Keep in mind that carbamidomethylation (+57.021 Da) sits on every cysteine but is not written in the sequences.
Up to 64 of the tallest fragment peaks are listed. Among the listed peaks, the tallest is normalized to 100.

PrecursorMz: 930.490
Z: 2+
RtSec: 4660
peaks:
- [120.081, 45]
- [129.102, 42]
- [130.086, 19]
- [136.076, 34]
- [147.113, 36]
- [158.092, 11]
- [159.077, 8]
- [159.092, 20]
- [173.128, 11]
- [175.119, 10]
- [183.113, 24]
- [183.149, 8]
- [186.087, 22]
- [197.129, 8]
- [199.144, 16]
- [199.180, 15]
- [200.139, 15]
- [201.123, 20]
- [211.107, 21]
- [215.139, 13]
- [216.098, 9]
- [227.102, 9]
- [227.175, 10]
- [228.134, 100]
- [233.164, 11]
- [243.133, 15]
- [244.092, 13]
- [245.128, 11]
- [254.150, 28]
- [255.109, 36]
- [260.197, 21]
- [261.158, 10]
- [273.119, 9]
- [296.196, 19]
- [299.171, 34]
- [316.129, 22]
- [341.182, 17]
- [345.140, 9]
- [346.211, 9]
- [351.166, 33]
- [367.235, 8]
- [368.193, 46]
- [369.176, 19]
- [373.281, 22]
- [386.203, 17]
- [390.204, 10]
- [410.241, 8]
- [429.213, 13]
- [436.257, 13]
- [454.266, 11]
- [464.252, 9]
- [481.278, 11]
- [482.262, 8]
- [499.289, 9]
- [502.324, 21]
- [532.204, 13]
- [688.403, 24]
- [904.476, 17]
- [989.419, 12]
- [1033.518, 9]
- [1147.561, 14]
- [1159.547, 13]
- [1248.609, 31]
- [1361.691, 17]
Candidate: LNASLLTNESEWELLK
Est. probability: 0.99
Modifications: none
Elemental formula: C83H134N20O28
Bond coverage: 13 of 15
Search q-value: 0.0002
Organism: Treponema denticola
Observed mass: 1858.965 Da
Residues the ladder does not order: L1-N2, S10-E11
Fragment annotation: {"129.102": "y1-H2O", "130.086": "y1-NH3", "147.113": "y1", "158.092": "internal-NA-CO", "159.077": "internal-AS", "159.092": "W immonium", "173.128": "internal-SL-CO", "183.113": "internal-SL-H2O", "186.087": "internal-NA", "197.129": "internal-LT-H2O", "199.180": "internal-LL-CO", "200.139": "a2", "201.123": "internal-SL", "211.107": "b2-NH3", "215.139": "internal-LT", "216.098": "internal-TN", "227.175": "internal-LL", "228.134": "b2", "243.133": "internal-EL", "244.092": "internal-NE", "255.109": "internal-NAS-H2O", "260.197": "y2", "273.119": "internal-NAS", "299.171": "b3", "316.129": "internal-EW", "345.140": "internal-TNE", "368.193": "b4-H2O", "369.176": "b4-NH3", "373.281": "y3", "386.203": "b4", "429.213": "internal-WEL", "481.278": "b5-H2O", "482.262": "b5-NH3", "499.289": "b5", "502.324": "y4", "532.204": "internal-ESEW", "688.403": "y5", "904.476": "y7", "1033.518": "y8", "1147.561": "y9", "1248.609": "y10", "1361.691": "y11"}

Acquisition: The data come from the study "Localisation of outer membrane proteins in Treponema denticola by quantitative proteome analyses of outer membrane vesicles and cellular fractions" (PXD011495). The sample under study is from Treponema denticola ATCC 35405. SDS-PAGE for 6 min, in-gel trypsin digestion, Orbitrap (Q Exactive) LC-MS/MS, label-free quantification with MaxQuant. Experimental condition: strain: ATCC 35405. Protein digestion was performed with trypsin. The spectra were recorded on Q Exactive.